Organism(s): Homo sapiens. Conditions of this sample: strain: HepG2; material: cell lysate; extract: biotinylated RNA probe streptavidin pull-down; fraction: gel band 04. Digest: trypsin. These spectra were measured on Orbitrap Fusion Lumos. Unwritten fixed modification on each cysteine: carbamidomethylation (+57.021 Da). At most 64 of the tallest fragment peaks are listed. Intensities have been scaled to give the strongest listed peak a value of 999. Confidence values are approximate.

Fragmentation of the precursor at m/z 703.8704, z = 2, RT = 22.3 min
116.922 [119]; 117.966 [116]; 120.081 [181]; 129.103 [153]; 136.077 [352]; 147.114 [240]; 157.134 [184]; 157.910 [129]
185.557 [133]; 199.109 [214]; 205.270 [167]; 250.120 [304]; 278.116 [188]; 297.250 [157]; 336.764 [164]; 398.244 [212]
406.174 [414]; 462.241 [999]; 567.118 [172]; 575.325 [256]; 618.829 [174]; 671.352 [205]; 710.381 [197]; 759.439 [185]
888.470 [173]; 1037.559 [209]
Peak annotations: 147.114 = y1 +K, 462.241 = y4 +PAM[+15.9949], 575.325 = y5 +L, 278.116 = b2 +NY, 406.174 = b3 +Q, 129.103 = y1-H2O, 398.244 = y4-CH4SO, 250.120 = a2, 136.077 = imm Y
Proposed sequence: NYQLELALPAM[+15.9949]K - 99%
Modified residues: oxidation on M11
Calculated mass: 1405.7275 Da
Mass error: -0.9 ppm
Matched intensity: 52%
Bonds covered: 5 of 11
From protein: Antiviral innate immune response receptor RIG-I (RIGI, O95786)
Observed mass: 1405.726 Da